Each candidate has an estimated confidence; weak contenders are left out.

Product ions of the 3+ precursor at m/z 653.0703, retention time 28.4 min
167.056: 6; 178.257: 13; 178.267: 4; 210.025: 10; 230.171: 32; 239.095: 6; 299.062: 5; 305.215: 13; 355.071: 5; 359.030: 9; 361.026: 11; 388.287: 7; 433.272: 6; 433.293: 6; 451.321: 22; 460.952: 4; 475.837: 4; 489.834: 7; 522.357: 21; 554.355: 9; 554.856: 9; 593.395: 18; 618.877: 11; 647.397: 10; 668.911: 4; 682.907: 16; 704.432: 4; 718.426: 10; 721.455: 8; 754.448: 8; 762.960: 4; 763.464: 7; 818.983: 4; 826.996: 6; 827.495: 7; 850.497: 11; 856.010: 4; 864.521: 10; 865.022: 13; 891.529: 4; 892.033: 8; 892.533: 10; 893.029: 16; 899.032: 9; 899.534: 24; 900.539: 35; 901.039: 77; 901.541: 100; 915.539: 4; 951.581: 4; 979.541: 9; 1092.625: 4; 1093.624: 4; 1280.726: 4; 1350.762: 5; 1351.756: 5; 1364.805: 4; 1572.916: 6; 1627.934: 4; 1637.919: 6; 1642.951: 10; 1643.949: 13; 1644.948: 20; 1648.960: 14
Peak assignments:
- y1, 451.321
- y2, 522.357
- y3, 593.395
- y4, 721.455
- y5, 850.497
- y6, 979.541
- y7, 1092.625
- y8 2+, 762.960
- b1, 433.272
- b2 2+, 433.293
- b3 2+, 489.834
- b4 2+, 554.355
- b5 2+, 618.877
- b6, 1364.805
- b6 2+, 682.907
- b7 2+, 718.426
- y4-NH3, 704.432
- y8-NH3 2+, 754.448
- parent-NH3 3+, 647.397
- cleaved tag, 305.215
- b4 2+ iso1, 554.856
- y8 2+ iso1, 763.464
- y7 iso1, 1093.624
What it could be:
* (tmtpro)-QK(tmtpro)IEEQAAK(tmtpro), probability 99%
Modified residues: a TMTpro tag on the N-terminus, a TMTpro tag on K2 and a TMTpro tag on K9
Chemical formula: C68[13C]21H152N16[15N]6O25
Calculated mass: 1956.1826 Da
Precursor mass error: +3.3 ppm
Explained intensity: 29%
Cleavages seen: 8 of 8
Observed mass: 1956.189 Da
Residues the ladder does not order: none

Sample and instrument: The specimen is from Mus musculus. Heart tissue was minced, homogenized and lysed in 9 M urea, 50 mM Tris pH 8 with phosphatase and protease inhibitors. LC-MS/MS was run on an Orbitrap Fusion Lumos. Sample details: material: heart. The enzyme used for digestion was trypsin. The spectra come from Orbitrap Fusion Lumos, and fragmentation was by HCD.